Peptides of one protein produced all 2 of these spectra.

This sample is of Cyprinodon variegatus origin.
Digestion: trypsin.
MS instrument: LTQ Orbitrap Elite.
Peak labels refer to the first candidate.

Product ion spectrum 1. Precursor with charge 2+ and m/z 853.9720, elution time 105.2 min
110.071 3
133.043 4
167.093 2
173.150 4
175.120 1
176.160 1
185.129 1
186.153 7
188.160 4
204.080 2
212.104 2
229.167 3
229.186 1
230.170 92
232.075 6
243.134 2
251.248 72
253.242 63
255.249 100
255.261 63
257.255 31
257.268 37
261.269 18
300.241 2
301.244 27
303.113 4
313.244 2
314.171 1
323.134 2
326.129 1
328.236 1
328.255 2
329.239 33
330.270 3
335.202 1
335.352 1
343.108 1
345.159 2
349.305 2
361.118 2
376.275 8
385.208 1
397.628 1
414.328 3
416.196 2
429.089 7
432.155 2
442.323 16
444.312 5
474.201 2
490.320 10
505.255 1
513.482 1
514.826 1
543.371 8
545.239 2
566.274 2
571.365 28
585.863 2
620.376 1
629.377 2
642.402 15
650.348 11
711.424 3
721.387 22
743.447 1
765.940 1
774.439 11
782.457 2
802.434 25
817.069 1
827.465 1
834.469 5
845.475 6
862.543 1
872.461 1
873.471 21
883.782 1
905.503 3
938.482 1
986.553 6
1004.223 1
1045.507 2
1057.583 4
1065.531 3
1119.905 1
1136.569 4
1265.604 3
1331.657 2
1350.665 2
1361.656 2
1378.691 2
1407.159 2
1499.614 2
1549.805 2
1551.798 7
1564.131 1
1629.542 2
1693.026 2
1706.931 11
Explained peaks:
376.28  y1
490.32  y2
650.35  y3
721.39  y4
834.47  y5
905.50  y6
1065.53  y7
1136.57  y8
1265.60  y9
1378.69  y10
329.24  b1
442.32  b2
571.37  b3
642.40  b4
802.43  b5
873.47  b6
986.55  b7
1057.58  b8
1331.66  b10
1361.66  y10-NH3
301.24  a1
414.33  a2
543.37  a3
774.44  a5
845.48  a6
1706.93  p
303.11  internal AC[+57.0215]A
314.17  internal LEA
343.11  internal EAC[+57.0215]-H2O
345.16  internal C[+57.0215]AI
361.12  internal EAC[+57.0215]
416.20  internal AC[+57.0215]AI
432.16  internal EAC[+57.0215]A
474.20  internal LEAC[+57.0215]
133.04  immonium C(cam)
230.17  cleaved tag
Proposed peptide: [+229.1629]-VLEAC[+57.0215]AIAC[+57.0215]NK[+229.1629]
Estimated confidence: very high, 99%

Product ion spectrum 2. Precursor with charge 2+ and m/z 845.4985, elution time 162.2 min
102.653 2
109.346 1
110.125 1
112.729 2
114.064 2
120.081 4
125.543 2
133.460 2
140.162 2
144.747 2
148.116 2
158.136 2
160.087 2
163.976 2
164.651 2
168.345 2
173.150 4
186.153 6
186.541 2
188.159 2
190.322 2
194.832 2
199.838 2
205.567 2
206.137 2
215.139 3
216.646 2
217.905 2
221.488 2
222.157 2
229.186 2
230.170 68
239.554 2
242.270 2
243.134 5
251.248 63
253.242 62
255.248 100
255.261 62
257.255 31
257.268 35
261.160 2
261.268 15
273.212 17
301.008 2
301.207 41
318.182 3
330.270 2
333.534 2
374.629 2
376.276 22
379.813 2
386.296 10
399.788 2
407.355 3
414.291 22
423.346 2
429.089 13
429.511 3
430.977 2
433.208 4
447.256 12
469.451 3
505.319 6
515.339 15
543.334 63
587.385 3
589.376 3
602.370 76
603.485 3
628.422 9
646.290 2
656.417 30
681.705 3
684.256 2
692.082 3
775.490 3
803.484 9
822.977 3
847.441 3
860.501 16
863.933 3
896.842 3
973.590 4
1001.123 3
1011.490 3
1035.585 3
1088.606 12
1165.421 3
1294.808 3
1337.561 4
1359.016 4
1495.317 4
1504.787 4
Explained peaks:
376.28  y1
505.32  y2
602.37  y3
301.21  b1
414.29  b2
543.33  b3
656.42  b4
803.48  b5
860.50  b6
973.59  b7
273.21  a1
386.30  a2
515.34  a3
628.42  a4
775.49  a5
318.18  internal LFG
433.21  internal FGLD
120.08  immonium F
230.17  cleaved tag
Proposed peptide: [+229.1629]-ALELFGLDPEK[+229.1629]
Estimated confidence: very high, 99%

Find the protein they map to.
Serine hydroxymethyltransferase (A0A3Q2EBC7).

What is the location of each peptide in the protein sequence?
ALELFGLDPEK (99-109), VLEACAIACNK (374-384).

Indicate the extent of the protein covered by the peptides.
Out of 482 residues, 22; that is 5%.